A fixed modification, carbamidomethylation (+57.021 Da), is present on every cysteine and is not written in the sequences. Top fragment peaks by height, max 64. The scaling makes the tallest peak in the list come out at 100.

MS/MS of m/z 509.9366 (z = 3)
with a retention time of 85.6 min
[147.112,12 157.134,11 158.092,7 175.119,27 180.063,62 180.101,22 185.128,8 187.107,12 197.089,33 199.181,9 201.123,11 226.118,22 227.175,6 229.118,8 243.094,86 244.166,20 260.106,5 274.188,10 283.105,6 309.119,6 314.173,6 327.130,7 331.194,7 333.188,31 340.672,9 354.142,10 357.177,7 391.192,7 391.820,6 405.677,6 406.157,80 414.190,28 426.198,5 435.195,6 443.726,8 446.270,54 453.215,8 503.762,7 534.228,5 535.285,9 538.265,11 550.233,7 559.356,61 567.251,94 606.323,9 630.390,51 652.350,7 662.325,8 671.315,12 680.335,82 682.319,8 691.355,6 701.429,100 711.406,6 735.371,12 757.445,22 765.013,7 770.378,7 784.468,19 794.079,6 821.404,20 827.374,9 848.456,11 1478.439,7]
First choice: HSVENIM[Oxidation]AAILASR
Certainty: weak, 50%
Could also be: HSVENLM[Oxidation]AAILASR, weak, 50%
Leucine and isoleucine cannot be told apart here.
Assignments for the leading candidate:
y7 701.429
b5 567.251
b6 680.335
y5 559.356
y4 446.270
y6 630.390
y3 333.188
b7^2 414.190
y1 175.119
y8-CH4SO 784.468
SV internal 187.107
AI-CO internal 157.134
y8 848.456
VE-CO internal 201.123
b7 827.374
IL-CO internal 199.181
b6^2 340.672
VE internal 229.118
b4 453.215
AI internal 185.128
b6-H2O 662.325
y12^2 652.350
y1-NH3 158.092
ENI internal 357.177
b5-NH3 550.233
b7-NH3^2 405.677
b4-H2O 435.195
IL internal 227.175

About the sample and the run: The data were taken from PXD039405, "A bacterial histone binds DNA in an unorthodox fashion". Conditions of this sample: organism: Bdellovibrio bacteriovorus; material: cells; extract: whole cell extract; method: Q Exactive, HCD, 120 min gradient. The digesting enzyme was trypsin. Fragmentation was done with HCD.